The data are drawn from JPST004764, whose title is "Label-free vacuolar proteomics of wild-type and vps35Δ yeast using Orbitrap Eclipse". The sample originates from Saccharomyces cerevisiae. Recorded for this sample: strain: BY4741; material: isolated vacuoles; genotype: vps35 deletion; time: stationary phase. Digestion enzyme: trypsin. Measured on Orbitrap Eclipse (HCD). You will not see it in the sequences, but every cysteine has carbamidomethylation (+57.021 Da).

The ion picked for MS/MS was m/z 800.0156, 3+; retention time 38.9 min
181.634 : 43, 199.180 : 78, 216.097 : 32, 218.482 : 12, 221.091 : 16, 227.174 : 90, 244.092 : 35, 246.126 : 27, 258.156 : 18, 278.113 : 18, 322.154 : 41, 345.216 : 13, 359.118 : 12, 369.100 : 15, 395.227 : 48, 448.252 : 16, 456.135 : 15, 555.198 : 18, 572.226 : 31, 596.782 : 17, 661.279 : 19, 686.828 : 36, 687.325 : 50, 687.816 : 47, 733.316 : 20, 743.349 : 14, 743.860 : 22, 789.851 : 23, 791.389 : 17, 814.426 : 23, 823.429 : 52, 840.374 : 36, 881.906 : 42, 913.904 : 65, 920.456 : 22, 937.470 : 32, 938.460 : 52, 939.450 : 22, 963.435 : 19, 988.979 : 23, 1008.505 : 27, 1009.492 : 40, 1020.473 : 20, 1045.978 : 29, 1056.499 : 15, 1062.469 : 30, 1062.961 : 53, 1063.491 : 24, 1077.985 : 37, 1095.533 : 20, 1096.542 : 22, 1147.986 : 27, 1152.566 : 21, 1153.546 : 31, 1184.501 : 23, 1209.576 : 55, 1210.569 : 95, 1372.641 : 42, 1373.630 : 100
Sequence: NEDNVFTIGSHGYDNNAIDM[Oxidation]R
How sure: almost certain
Mods: oxidation on M20; Molecular formula: C99H148N30O38S; Precursor mass error: -1.7 ppm; Species: Saccharomyces cerevisiae; Measured neutral mass: 2397.025 Da
Interpreted peaks: 216.097 -> a2 | 244.092 -> b2 | 258.156 -> y2-CH4SO | 322.154 -> y2 | 359.118 -> b3 | 456.135 -> b4-NH3 | 555.198 -> b5-NH3 | 572.226 -> b5 | 661.279 -> y11++ | 733.316 -> y13++ | 789.851 -> y14++ | 840.374 -> y15++ | 881.906 -> y16-CH4SO++ | 913.904 -> y16++ | 963.435 -> y17++ | 1020.473 -> y18++ | 1045.978 -> y19-CH4SO++ | 1077.985 -> y19++ | 1184.501 -> y10